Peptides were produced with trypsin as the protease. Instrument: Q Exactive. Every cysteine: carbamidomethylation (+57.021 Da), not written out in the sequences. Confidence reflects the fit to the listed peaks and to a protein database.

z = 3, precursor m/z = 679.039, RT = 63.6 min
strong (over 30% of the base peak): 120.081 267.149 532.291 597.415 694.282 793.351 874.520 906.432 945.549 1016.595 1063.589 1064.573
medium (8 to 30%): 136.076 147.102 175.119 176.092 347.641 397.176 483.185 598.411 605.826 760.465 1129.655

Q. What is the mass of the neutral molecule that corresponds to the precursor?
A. The expression (m/z − 1.00728) × 3 evaluates to 2034.095 Da.

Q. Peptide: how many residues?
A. 18 residues in total.

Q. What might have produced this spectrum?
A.
1. HETDPNVLIAANYPLLVR: 0.99

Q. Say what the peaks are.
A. 175.119 [y1], 597.415 [y5], 760.465 [y6], 874.520 [y7], 945.549 [y8], 1016.595 [y9], 1129.655 [y10], 483.185 [b4], 694.282 [b6], 347.641 [b6²⁺], 793.351 [b7], 397.176 [b7²⁺], 906.432 [b8], 136.076 [immonium Y]